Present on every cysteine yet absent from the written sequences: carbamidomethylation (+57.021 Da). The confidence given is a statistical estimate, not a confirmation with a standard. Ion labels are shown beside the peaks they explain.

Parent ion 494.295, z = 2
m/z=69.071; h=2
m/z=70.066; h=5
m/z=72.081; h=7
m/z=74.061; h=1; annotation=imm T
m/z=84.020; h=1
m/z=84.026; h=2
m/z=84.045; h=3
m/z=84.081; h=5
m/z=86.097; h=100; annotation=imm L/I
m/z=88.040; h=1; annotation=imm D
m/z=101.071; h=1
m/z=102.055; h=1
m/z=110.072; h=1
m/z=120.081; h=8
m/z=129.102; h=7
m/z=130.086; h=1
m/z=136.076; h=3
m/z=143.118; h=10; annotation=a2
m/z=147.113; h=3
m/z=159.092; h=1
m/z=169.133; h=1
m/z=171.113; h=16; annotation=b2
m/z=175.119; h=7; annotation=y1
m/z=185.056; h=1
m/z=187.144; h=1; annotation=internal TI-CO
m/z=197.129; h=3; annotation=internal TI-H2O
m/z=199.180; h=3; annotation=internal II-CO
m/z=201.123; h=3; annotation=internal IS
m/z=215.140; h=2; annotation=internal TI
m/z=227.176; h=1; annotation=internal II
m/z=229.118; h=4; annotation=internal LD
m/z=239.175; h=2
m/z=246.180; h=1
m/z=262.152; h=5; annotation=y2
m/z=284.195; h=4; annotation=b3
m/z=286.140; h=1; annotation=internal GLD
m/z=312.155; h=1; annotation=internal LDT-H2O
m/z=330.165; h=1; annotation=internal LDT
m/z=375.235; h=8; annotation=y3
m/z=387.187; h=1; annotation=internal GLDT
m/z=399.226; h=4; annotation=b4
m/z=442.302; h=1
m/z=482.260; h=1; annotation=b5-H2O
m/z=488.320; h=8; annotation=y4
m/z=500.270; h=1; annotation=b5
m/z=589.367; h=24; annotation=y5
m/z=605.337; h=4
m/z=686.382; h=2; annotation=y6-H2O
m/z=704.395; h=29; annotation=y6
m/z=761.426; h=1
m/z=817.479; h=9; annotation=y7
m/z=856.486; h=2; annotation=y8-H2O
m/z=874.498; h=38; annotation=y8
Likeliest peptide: IGLDTIISR [very high, 99%]
Elemental formula: C43H78N12O14 | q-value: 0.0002 | Observed mass: 986.575 Da | Stretches of unproven order: none

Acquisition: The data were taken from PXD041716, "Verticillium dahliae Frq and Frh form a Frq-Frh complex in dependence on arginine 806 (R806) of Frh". Taxon: Verticillium dahliae JR2. Sample details: strain: JR2; material: mycelium; medium: simulated xylem medium; time: 2 days; extract: GFP pull-down eluate. Digestion: trypsin. What were the spectra measured on? Q Exactive HF. These are deconvoluted peaks, so an ion of higher charge, the precursor included, can appear at its 1+ m/z.